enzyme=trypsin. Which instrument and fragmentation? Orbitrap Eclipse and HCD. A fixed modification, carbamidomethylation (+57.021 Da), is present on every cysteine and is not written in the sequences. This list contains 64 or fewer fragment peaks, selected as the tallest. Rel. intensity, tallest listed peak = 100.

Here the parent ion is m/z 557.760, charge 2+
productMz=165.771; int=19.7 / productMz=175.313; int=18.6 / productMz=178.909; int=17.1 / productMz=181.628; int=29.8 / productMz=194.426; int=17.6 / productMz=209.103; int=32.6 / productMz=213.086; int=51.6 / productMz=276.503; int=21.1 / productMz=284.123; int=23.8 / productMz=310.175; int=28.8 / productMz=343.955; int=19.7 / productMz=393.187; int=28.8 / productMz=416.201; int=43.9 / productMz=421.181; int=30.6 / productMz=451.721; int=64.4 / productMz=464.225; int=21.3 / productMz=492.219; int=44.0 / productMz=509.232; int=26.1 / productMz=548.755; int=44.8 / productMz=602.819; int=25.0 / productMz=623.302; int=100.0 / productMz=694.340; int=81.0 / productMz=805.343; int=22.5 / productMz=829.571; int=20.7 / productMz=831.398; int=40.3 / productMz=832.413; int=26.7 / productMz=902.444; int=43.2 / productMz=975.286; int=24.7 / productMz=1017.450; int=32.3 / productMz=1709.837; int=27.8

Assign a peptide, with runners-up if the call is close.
{"PDAHAPESYK": "99%"}

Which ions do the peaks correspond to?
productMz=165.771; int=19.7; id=none / productMz=175.313; int=18.6; id=none / productMz=178.909; int=17.1; id=none / productMz=181.628; int=29.8; id=none / productMz=194.426; int=17.6; id=none / productMz=209.103; int=32.6; id=int AH / productMz=213.086; int=51.6; id=b2+ / productMz=276.503; int=21.1; id=none / productMz=284.123; int=23.8; id=b3+ / productMz=310.175; int=28.8; id=y2+ / productMz=343.955; int=19.7; id=none / productMz=393.187; int=28.8; id=a4+ / productMz=416.201; int=43.9; id=y7++ / productMz=421.181; int=30.6; id=b4+ / productMz=451.721; int=64.4; id=y8++ / productMz=464.225; int=21.3; id=a5+ / productMz=492.219; int=44.0; id=b5+ / productMz=509.232; int=26.1; id=y9++ / productMz=548.755; int=44.8; id=parent-H2O++ / productMz=602.819; int=25.0; id=none / productMz=623.302; int=100.0; id=y5+ / productMz=694.340; int=81.0; id=y6+ / productMz=805.343; int=22.5; id=b8+ / productMz=829.571; int=20.7; id=none / productMz=831.398; int=40.3; id=y7+ / productMz=832.413; int=26.7; id=none / productMz=902.444; int=43.2; id=y8+ / productMz=975.286; int=24.7; id=none / productMz=1017.450; int=32.3; id=y9+ / productMz=1709.837; int=27.8; id=none

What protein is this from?
Protein TED1 (TED1, P40533), residues 335 to 344.